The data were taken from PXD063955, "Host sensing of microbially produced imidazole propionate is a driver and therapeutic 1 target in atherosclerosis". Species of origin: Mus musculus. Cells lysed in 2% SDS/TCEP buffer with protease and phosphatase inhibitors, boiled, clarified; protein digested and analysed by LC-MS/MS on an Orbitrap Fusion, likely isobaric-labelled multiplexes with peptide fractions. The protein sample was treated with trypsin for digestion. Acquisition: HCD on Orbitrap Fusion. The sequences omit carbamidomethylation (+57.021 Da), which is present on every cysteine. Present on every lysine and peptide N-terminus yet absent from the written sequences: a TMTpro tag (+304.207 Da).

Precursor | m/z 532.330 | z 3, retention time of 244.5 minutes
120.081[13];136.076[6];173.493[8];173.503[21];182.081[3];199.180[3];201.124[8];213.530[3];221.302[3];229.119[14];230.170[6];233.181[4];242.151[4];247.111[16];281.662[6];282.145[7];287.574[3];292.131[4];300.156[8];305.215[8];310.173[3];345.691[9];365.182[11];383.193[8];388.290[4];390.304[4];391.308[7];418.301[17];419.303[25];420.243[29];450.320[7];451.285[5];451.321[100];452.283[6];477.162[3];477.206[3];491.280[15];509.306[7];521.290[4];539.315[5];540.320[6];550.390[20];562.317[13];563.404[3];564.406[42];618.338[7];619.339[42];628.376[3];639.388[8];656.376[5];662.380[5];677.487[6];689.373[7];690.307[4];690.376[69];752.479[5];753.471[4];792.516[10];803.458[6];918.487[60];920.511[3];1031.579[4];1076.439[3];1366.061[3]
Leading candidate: N[Deamidated]AAGALDLLK - firm, 99%
PTMs: deamidation on N1; Share of listed intensity explained: 59%; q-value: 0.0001; Species: Mus musculus; Observed mass: 1593.968 Da; Residues the ladder does not order: none
Explained peaks:
120.081[13] ?;136.076[6] ?;173.493[8] ?;173.503[21] ?;182.081[3] ?;199.180[3] ?;201.124[8] internal LD-28;213.530[3] ?;221.302[3] ?;229.119[14] internal LD;230.170[6] ?;233.181[4] ?;242.151[4] internal GAL;247.111[16] ?;281.662[6] ?;282.145[7] ?;287.574[3] ?;292.131[4] ?;300.156[8] internal ALD;305.215[8] intact tag;310.173[3] ?;345.691[9] ?;365.182[11] ?;383.193[8] ?;388.290[4] ?;390.304[4] ?;391.308[7] ?;418.301[17] ?;419.303[25] ?;420.243[29] b1;450.320[7] ?;451.285[5] ?;451.321[100] y1;452.283[6] ?;477.162[3] ?;477.206[3] ?;491.280[15] b2;509.306[7] ?;521.290[4] ?;539.315[5] ?;540.320[6] ?;550.390[20] ?;562.317[13] b3;563.404[3] ?;564.406[42] y2;618.338[7] ?;619.339[42] b4;628.376[3] ?;639.388[8] ?;656.376[5] ?;662.380[5] a5;677.487[6] y3;689.373[7] ?;690.307[4] ?;690.376[69] b5;752.479[5] ?;753.471[4] ?;792.516[10] y4;803.458[6] b6;918.487[60] b7;920.511[3] ?;1031.579[4] b8;1076.439[3] ?;1366.061[3] ?